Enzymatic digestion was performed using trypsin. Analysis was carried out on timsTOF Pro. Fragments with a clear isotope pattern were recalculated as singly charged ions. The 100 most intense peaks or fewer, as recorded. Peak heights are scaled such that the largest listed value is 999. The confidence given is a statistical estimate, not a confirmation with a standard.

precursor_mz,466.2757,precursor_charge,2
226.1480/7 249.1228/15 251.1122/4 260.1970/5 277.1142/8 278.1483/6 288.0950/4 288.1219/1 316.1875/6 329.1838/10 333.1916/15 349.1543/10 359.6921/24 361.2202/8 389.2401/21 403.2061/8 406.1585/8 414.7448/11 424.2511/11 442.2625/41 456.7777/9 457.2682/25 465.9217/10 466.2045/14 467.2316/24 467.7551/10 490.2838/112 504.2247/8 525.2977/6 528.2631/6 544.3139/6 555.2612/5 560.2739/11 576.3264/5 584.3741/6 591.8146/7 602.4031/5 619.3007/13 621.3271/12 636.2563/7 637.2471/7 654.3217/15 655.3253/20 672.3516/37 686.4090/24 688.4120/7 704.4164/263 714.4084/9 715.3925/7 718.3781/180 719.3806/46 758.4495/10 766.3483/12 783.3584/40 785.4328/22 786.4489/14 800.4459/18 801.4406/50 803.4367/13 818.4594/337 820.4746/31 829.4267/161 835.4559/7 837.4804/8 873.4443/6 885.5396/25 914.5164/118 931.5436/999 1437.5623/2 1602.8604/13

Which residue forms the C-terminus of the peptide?
The residue is lysine (K).

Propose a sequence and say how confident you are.
LNK[hydroxyisobutyryl]TELK
Chance of being right: 90%

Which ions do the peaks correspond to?
y2 (260.1970), y3 (389.2401), b3-H2O (424.2511), b3 (442.2625), p-H2O^2 (457.2682), y4 (490.2838), b4-H2O (525.2977), b5-NH3 (655.3253), b5 (672.3516), y5-H2O (686.4090), y5 (704.4164), b6 (785.4328), y6-H2O (800.4459), y6-NH3 (801.4406), y6 (818.4594), p (931.5436)

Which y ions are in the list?
y2, y3, y4, y5 and y6.

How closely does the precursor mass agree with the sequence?
m/z (calc) = 466.2766; error = -1.9 ppm.